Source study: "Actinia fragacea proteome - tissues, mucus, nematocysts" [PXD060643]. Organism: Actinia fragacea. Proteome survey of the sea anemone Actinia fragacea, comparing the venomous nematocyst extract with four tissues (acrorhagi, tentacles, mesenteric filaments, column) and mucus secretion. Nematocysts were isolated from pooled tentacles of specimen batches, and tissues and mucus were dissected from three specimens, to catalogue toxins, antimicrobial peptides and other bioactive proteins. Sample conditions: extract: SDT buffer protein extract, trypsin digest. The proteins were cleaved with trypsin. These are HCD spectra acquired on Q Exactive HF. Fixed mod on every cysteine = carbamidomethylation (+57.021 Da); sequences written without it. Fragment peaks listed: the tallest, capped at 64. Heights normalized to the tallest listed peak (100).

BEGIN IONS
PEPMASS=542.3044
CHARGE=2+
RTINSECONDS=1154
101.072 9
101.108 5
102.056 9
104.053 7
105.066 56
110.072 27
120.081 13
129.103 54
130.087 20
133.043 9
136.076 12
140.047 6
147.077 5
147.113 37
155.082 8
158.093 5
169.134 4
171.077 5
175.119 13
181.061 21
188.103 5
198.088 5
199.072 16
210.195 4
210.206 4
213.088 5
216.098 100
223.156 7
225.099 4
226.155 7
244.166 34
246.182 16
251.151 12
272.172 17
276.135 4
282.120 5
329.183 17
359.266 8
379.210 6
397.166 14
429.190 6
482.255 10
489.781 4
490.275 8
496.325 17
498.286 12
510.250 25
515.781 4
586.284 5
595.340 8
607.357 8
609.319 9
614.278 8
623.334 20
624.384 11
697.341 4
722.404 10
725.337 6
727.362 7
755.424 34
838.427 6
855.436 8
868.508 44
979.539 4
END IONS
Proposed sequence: SQLMQHIVK, 99%
Formula: C47H82N14O13S | Error: +3.3 ppm | Cleavages seen: 7 of 8 | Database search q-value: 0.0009 | Measured neutral mass: 1082.594 Da
Fragment matches: 147.113 (y1), 246.182 (y2), 359.266 (y3), 496.325 (y4), 624.384 (y5), 755.424 (y6), 868.508 (y7), 216.098 (b2), 329.183 (b3), 725.337 (b6), 838.427 (b7), 129.103 (y1-18), 130.087 (y1-17), 607.357 (y5-17), 979.539 (y8-17), 490.275 (y8-17(2+)), 198.088 (b2-18), 199.072 (b2-17), 188.103 (a2), 223.156 (internal HI-28), 251.151 (internal HI), 379.210 (internal QHI), 397.166 (internal MQH), 510.250 (internal LMQH), 101.072 (imm(Q)), 101.108 (imm(K)), 104.053 (imm(M)), 110.072 (imm(H))